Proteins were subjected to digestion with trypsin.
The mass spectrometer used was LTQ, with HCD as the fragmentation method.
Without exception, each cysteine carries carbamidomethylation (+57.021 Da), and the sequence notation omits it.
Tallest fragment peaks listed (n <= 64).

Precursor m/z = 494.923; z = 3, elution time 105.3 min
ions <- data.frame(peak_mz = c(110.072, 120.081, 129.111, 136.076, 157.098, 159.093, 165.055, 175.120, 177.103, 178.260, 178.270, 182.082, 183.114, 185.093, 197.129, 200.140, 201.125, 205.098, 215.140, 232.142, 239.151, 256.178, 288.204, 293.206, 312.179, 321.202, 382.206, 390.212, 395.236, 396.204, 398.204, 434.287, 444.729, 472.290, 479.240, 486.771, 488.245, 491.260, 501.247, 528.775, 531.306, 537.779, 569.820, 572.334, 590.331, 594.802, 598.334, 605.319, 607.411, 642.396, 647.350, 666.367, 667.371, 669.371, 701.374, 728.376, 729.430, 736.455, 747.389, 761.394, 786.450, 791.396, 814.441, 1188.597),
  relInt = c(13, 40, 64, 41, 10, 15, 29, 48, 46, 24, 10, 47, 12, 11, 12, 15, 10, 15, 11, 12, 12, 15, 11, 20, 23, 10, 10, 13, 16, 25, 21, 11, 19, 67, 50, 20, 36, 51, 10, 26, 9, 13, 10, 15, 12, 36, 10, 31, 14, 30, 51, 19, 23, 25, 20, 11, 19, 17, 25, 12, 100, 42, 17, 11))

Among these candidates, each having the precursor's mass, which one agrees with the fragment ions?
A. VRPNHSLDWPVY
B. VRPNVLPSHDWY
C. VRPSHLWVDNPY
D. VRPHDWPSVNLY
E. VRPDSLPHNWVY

D; VRPHDWPSVNLY. Matches among the b and y ions: 2 for A, 2 for B, 2 for C, 10 for D and 2 for E.

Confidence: 0.99
Peak identities:
  182.08 y1+ +Y
  256.18 b2+ +VR
  605.32 b5+ +PHD
  791.40 b6+ +W
  396.20 b6++
  444.73 b7++ +P
  488.25 b8++ +S
  537.78 b9++ +V
  1188.60 b10+ +N
  594.80 b10++
  239.15 b2-NH3+
  479.24 b8-H2O++
  528.78 b9-H2O++
  398.20 int(PSVN)
  110.07 immonium H
  136.08 immonium Y
  159.09 immonium W